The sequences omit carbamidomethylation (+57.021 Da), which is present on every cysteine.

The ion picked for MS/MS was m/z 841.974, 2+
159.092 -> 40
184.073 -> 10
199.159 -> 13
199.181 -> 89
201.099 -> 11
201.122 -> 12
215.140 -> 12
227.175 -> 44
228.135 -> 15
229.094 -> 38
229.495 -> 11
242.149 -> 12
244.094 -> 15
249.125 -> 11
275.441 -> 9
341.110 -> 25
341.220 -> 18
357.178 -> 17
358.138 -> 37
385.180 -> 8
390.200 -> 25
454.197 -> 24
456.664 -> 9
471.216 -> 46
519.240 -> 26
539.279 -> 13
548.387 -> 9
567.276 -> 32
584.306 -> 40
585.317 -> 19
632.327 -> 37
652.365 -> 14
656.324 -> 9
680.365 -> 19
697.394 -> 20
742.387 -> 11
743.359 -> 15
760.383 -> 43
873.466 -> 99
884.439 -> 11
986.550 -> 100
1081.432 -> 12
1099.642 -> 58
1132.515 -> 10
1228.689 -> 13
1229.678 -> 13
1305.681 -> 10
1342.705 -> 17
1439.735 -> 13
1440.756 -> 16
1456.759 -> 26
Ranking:
* IINNEIIIQLENEK (firm, 99%)
Modified residues: none; Formula: C74H127N19O25; Calculated mass: 1681.9251 Da; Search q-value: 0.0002; Precursor neutral mass: 1681.933 Da
What each peak is: {"a2": 199.181, "int(NN-28)": 201.099, "b2": 227.175, "int(IN)": 228.135, "int(NN)": 229.094, "int(IQ)": 242.149, "int(NE)": 244.094, "b3": 341.220, "int(NEI)": 357.178, "int(NNE)": 358.138, "y3": 390.200, "y4": 519.240, "b5-17": 567.276, "b5": 584.306, "y5": 632.327, "b6-17": 680.365, "b6": 697.394, "y6-18": 742.387, "y6-17": 743.359, "y6": 760.383, "y7": 873.466, "y8": 986.550, "y9": 1099.642, "y10": 1228.689, "y11": 1342.705, "y12-17": 1439.735, "y12": 1456.759}

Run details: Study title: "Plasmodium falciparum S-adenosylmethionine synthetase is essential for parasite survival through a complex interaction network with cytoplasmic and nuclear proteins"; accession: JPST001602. Experimental condition: organism: Plasmodium falciparum; strain: NF54; extract: streptavidin pull-down of biotinylated proteins; method: nanoLC-MS/MS Orbitrap Exploris 480 DDA positive mode. Protease used: trypsin. Note that fragmentation was by HCD.